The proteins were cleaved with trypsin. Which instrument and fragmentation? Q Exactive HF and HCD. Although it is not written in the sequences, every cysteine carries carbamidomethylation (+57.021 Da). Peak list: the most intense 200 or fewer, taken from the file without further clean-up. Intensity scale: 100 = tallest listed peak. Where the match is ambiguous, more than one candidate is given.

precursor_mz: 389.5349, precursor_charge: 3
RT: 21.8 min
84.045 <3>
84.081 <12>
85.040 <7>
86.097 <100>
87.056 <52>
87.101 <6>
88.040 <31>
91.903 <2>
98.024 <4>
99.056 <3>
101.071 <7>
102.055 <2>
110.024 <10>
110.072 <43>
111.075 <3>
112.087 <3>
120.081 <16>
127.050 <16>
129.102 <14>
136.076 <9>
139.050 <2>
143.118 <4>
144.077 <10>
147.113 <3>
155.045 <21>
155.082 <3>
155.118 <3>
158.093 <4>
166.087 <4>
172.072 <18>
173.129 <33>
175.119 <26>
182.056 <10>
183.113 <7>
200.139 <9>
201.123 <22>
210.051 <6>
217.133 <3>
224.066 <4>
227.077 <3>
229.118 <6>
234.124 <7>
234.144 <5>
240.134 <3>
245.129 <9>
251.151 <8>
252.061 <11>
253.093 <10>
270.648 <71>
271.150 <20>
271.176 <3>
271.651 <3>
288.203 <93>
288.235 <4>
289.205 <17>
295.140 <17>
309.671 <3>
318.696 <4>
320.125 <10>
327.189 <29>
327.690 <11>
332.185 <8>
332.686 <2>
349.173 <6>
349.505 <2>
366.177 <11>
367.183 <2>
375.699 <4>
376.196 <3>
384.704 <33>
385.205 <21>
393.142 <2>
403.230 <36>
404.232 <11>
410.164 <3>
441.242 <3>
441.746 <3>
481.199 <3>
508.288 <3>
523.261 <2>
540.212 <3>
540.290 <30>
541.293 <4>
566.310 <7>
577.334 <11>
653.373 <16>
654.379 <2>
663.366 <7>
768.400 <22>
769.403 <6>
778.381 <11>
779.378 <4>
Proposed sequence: NGNIDLHDLR (99%)
Chemical formula: C48H79N17O17; Calculated monoisotopic mass: 1165.5840 Da; Precursor error: -1.0 ppm; Explained intensity: 70%; Cleavages seen: 8 of 9; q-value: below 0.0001
Identified fragments: 175.119 = y1, 288.203 = y2, 403.230 = y3, 540.290 = y4, 270.648 = y4^2, 653.373 = y5, 327.189 = y5^2, 768.400 = y6, 384.704 = y6^2, 441.242 = y7^2, 172.072 = b2, 158.093 = y1-NH3, 271.176 = y2-NH3, 523.261 = y4-NH3, 375.699 = y6-H2O^2, 155.045 = b2-NH3, 87.056 = a1, 144.077 = a2, 201.123 = ID-CO internal, 229.118 = ID internal, 251.151 = LH internal, 253.093 = HD internal, 366.177 = DLH internal, 86.097 = Imm-L/I, 88.040 = Imm-D, 110.072 = Imm-H, 112.087 = Imm-R-NH3, 87.101 = Imm-L/I iso1, 111.075 = Imm-H iso1, 271.150 = y4^2 iso1, 271.651 = y4^2 iso2, 289.205 = y2 iso1, 327.690 = y5^2 iso1, 367.183 = DLH internal iso1, 385.205 = y6^2 iso1, 404.232 = y3 iso1, 441.746 = y7^2 iso1, 541.293 = y4 iso1, 654.379 = y5 iso1, 769.403 = y6 iso1